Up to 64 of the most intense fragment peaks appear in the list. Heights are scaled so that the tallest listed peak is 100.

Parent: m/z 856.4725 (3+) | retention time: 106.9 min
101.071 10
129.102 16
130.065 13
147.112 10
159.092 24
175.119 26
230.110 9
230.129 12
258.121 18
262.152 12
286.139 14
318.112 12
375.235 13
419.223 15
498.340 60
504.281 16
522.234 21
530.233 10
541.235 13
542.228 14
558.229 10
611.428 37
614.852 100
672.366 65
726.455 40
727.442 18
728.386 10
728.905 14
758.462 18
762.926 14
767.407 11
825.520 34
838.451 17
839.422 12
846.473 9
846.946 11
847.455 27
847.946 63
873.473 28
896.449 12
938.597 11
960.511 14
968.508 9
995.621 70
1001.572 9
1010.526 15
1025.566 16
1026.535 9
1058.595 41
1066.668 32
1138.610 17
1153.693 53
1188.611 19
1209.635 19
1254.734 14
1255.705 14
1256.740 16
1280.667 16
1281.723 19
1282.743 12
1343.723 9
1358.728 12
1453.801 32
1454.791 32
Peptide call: KQPSELIATGIAGIDLNNTLVSGQK
Assignment confidence: probable, 90%
Molecular formula: C111H191N31O38 | Theoretical neutral mass: 2566.3966 Da | Intensity explained: 12% | Backbone bonds with an ion: 7 of 24 | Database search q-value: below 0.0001 | Stretches of unproven order: K1-G10, I11-A12, G13-I14, D15-L16, N18-V21, S22-Q24
Ions assigned:
1188.611 → y11
1138.610 → b23-17(2+)
504.281 → b10-18(2+)
129.102 → y1-18
1025.566 → b10
419.223 → y4
960.511 → y9
762.926 → y15-18(2+)
1358.728 → y13
147.112 → y1
101.071 → immonium Q
846.473 → y8

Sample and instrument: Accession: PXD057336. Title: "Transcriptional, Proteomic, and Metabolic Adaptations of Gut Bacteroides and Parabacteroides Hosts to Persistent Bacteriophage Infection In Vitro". Protease for the digest: trypsin. Data were collected with HCD fragmentation on Orbitrap Exploris 480.